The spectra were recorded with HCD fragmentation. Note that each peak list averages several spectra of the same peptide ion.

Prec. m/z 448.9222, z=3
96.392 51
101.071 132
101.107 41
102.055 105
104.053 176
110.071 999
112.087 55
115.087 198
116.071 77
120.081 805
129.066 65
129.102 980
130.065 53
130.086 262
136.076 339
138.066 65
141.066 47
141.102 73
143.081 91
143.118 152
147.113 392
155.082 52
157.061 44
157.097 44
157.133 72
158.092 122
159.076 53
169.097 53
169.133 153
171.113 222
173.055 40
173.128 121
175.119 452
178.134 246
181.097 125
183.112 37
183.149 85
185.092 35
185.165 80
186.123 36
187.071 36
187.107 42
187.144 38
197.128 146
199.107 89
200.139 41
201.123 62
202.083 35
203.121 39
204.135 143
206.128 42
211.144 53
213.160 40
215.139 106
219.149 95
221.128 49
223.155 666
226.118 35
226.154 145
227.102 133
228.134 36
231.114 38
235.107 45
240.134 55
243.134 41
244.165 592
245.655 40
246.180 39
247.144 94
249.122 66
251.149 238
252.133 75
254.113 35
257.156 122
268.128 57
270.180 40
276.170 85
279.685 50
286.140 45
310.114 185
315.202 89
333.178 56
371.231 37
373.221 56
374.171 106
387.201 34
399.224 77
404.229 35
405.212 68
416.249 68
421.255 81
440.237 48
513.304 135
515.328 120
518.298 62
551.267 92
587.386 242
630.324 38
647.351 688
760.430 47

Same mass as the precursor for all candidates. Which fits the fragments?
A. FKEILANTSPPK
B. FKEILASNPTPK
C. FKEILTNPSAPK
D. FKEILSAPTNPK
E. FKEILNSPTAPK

Answer E: FKEILNSPTAPK. Matches (b and y ions) = 6 for A, 5 for B, 6 for C, 5 for D and 10 for E.

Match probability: 99%
Assignments:
  101.107 imm(K)
  102.055 imm(E)
  120.081 imm(F)
  129.102 y1-H2O
  130.086 y1-NH3
  147.113 y1
  226.154 y2-H2O
  244.165 y2
  257.156 y5 2+
  268.128 internal SPT-H2O
  276.170 b2
  286.140 internal SPT
  315.202 y3
  371.231 internal KEI
  373.221 b6 2+
  387.201 b3-H2O
  399.224 y4-NH3
  405.212 b3
  416.249 y4
  513.304 y5
  518.298 b4